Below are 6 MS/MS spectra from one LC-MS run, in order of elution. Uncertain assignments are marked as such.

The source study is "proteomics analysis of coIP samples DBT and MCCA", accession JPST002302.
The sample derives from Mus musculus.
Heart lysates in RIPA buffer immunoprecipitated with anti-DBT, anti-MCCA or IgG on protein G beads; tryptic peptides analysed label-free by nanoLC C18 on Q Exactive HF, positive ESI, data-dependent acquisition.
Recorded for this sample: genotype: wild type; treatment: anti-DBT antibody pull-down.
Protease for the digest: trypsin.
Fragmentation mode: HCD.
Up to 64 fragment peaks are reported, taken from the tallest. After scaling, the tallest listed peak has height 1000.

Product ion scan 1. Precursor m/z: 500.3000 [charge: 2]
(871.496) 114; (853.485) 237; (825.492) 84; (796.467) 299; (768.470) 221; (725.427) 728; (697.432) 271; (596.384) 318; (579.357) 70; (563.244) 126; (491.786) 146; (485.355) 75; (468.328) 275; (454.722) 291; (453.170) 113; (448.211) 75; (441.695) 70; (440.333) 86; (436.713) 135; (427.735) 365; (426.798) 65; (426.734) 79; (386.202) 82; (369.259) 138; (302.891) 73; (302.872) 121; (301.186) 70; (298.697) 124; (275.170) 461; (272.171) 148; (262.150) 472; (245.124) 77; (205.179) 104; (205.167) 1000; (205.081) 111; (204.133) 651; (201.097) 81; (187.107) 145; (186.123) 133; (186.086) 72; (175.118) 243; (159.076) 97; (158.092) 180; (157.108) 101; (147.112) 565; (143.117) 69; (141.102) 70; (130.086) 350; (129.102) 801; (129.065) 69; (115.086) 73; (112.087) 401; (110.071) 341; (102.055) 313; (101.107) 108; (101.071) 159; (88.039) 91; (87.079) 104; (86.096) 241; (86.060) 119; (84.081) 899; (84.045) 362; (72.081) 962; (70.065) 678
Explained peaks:
147.112  y1
204.133  y2
275.170  y3
369.259  b3
468.328  b4
596.384  b5
298.697  b5++
725.427  b6
796.467  b7
853.485  b8
129.102  y1-H2O
130.086  y1-NH3
186.123  y2-H2O
187.107  y2-NH3
386.202  y4-H2O
579.357  b5-NH3
440.333  a4
697.432  a6
768.470  a7
825.492  a8
491.786  precursor-NH3++
72.081  imm(V)
84.045  imm(Q-NH3)
84.081  imm(K-NH3)
86.096  imm(L/I)
101.071  imm(Q)
101.107  imm(K)
112.087  imm(R-NH3)
Candidate: RLVVQQ(+0.98)AGK
Confidence: 99%
Other possibilities: -
Molecular formula: C43H78N14O13
Taxon: Mus musculus
Observed mass: 998.585 Da

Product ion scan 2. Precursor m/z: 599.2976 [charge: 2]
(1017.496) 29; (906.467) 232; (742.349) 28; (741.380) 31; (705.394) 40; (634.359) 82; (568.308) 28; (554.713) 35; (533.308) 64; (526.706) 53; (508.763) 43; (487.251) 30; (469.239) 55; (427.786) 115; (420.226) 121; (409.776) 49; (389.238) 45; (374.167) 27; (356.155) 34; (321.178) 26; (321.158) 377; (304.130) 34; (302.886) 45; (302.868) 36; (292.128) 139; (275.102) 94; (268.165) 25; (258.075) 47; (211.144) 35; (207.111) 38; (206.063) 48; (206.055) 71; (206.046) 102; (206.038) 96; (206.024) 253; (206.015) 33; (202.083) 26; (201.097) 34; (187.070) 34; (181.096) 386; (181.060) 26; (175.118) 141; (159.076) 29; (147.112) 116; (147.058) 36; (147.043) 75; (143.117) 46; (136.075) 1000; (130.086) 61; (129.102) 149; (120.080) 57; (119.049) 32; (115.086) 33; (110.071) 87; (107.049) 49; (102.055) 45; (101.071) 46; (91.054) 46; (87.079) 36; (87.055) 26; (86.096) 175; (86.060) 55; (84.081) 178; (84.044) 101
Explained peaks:
147.112  y1
321.158  y2
420.226  y3
533.308  y4
634.359  y5
705.394  y6
906.467  y8
292.128  b2
129.102  y1-H2O
130.086  y1-NH3
304.130  y2-NH3
1017.496  y9-NH3
508.763  y9-H2O++
275.102  b2-NH3
202.083  int. SN
374.167  int. SNAT
84.044  imm(Q-NH3)
84.081  imm(K-NH3)
86.096  imm(L/I)
87.055  imm(N)
101.071  imm(Q)
136.075  imm(Y)
Candidate: YQSNATLVC(+71.04)K
Confidence: 90%
Other possibilities: -
Molecular formula: C51H84N14O17S
Taxon: Mus musculus
Observed mass: 1196.581 Da

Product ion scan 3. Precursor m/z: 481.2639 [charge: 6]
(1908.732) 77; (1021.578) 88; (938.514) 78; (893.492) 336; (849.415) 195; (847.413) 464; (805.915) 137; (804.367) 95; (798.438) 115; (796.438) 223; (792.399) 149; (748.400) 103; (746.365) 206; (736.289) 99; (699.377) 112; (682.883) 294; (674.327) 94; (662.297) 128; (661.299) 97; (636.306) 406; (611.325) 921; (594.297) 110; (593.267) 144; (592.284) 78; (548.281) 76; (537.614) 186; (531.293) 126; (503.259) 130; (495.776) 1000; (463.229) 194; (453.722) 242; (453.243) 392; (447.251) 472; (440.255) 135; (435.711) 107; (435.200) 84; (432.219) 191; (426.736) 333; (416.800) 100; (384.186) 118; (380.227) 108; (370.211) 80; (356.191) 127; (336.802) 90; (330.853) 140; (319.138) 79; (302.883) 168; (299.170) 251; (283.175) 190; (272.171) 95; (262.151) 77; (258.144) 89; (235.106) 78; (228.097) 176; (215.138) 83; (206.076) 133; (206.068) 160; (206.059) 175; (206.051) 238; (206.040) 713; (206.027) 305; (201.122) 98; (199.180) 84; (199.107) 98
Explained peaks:
272.171  y2
611.325  y5
370.211  y6++
796.438  y7
893.492  y8
447.251  y8++
495.776  y9++
330.853  y9+++
531.293  y10++
682.883  b14++
748.400  b15++
805.915  b16++
537.614  b16+++
594.297  y5-NH3
283.175  int. GKP
380.227  int. PPGK
Candidate: GTGKPSRPSKPTVAMDPIAPPGKPQNPR selected as M+1
Confidence: 90%
Other possibilities: -
Molecular formula: C125H209N39O37S
Taxon: Mus musculus
Observed mass: 2881.540 Da (M+1 peak)

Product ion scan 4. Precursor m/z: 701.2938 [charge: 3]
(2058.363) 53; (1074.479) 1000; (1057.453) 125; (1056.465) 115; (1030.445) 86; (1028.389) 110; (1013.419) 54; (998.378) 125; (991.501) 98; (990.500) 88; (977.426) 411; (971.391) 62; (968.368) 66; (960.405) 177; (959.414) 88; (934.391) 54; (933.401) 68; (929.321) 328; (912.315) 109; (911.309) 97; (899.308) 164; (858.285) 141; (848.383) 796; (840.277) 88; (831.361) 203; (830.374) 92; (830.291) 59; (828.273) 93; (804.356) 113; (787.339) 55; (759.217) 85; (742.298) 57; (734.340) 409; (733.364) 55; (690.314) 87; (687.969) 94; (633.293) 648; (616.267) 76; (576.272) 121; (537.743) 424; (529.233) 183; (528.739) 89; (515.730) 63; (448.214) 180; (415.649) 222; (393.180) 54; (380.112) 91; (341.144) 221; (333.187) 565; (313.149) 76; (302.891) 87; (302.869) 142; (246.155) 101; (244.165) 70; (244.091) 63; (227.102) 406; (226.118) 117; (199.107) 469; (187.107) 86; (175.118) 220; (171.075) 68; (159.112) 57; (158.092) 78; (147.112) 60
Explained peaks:
175.118  y1
246.155  y2
333.187  y3
448.214  y4
576.272  y5
633.293  y6
734.340  y7
848.383  y8
977.426  y9
1074.479  y10
537.743  y10++
187.107  b2
759.217  b7
858.285  b8
929.321  b9
1028.389  b10
158.092  y1-NH3
616.267  y6-NH3
830.374  y8-H2O
831.361  y8-NH3
959.414  y9-H2O
960.405  y9-NH3
1056.465  y10-H2O
1057.453  y10-NH3
528.739  y10-H2O++
529.233  y10-NH3++
226.118  b3-H2O
840.277  b8-H2O
911.309  b9-H2O
159.112  a2
830.291  a8
199.107  int. PE-CO
227.102  int. PE
244.091  int. EN
341.144  int. PEN
912.315  b9-H2O iso1
Candidate: VSGISM(+15.99)DVAVPENTGQDSAR plus an iron(III) ion in place of three protons (+52.911 Da), site not determined
Confidence: 90%
Other possibilities: -
Taxon: Mus musculus
Observed mass: 2100.860 Da

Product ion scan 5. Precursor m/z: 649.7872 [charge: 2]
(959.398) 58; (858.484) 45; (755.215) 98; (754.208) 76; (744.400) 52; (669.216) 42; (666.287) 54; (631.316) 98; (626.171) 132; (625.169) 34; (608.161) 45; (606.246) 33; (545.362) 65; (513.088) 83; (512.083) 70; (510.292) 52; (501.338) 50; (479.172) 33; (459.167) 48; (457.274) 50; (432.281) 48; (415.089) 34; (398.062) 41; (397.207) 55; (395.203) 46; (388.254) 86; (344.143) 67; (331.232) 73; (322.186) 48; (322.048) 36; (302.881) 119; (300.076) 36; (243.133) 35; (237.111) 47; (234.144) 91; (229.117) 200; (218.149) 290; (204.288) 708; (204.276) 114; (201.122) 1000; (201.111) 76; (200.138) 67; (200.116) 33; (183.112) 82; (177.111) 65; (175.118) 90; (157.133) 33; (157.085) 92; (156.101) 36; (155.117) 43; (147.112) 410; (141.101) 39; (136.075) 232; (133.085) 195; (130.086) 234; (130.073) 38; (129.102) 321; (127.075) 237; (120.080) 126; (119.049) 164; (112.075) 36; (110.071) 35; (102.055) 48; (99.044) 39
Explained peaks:
147.112  y1
218.149  y2
331.232  y3
432.281  y4
545.362  y5
229.117  b2
344.143  b3
512.083  b4
625.169  b5
754.208  b6
129.102  y1-H2O
130.086  y1-NH3
200.138  y2-H2O
201.122  a2
102.055  imm(E)
Candidate: DIDDLELTLAK plus an iron(III) ion in place of three protons (+52.911 Da), site not determined
Confidence: 90%
Other possibilities: -
Observed mass: 1297.560 Da

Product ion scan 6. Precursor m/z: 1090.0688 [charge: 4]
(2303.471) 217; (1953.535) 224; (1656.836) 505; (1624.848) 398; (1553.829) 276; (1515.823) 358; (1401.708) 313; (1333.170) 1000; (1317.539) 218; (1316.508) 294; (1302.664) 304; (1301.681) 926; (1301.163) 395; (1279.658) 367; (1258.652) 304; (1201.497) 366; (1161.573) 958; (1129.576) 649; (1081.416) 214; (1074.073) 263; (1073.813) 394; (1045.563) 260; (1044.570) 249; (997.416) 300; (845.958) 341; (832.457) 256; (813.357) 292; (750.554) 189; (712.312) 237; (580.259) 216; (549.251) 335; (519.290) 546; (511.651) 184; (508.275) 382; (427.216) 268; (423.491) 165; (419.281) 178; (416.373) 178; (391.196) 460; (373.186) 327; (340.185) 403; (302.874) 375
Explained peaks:
1161.573  y21++
1333.170  y24++
1401.708  y25++
1279.658  y35+++
391.196  b4
519.290  b5
1044.570  b10
845.958  b16++
1129.576  y21-CH4SO++
1301.163  y24-CH4SO++
373.186  b4-H2O
340.185  int. PLE
427.216  int. PLES
Candidate: FGVSKPLESVPIVAEHPFVPPSAPTRPEVYYVSANAM(+15.99)SIR selected as M+2
Confidence: 35%
Other possibilities: FGVSKPLESVPIVAEHPFVP(+15.99)PSAPTRPEVYYVSANAMSIR selected as M+2 [10%]
The peaks do not settle the modification site.
Observed mass: 4356.246 Da (M+2 peak)